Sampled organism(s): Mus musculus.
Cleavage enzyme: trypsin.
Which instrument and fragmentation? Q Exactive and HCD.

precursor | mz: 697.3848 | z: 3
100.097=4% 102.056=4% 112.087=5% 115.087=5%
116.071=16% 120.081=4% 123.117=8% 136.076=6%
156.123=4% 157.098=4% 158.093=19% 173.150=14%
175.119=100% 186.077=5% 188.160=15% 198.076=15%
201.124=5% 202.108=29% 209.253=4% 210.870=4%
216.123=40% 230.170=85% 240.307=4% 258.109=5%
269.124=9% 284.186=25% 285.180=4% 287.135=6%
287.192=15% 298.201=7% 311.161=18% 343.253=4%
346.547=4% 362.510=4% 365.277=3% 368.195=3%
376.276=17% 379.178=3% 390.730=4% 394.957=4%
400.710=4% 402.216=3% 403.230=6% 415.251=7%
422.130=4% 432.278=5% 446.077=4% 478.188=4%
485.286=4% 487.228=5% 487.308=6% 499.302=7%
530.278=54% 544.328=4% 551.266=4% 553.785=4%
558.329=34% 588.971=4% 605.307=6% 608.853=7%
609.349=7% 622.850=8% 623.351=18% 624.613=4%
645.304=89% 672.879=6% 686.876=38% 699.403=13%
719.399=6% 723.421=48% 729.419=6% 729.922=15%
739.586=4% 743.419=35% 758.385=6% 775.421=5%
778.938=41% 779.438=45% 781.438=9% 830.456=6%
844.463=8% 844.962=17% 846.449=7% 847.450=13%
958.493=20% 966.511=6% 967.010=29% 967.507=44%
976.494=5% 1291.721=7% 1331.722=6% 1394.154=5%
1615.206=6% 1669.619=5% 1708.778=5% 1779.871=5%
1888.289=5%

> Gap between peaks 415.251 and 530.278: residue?
Spacing 115.027 -> aspartate (D), residue mass 115.027.

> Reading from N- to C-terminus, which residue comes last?
Arginine [R].

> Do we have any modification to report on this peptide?
Yes; a TMT 6/10/11-plex tag on the N-terminus and a TMT 6/10/11-plex tag on K6.

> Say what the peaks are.
E immonium 102.06
R-NH3 immonium 112.09
y1-NH3 158.09
y1 175.12
tag ion 230.17
int(EQ) 258.11
y2-NH3 287.14
b1 287.19
y3 403.23
b2 415.25
int(K(tmt)E) 487.31
b3 530.28
b6²⁺ 558.33
y5 605.31
b7²⁺ 622.85
b4 645.30
b8²⁺ 686.88
y10²⁺ 723.42
b9²⁺ 743.42
b5 758.39
b10²⁺ 778.94
b10²⁺ isotope 779.44
b11²⁺ 844.46
y7 846.45

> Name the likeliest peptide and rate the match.
(tmt)-GQDDLK(tmt)EQLAMVER
Chance of being right: 0.99

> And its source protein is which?
Myosin-4 (Myh4, Q5SX39), residues 1667 to 1680.

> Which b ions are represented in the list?
b1, b2, b3, b4, b5, b6, b7, b8, b9, b10 and b11.

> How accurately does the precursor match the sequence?
Calculation gives m/z 697.3821, hence an error of +3.9 ppm.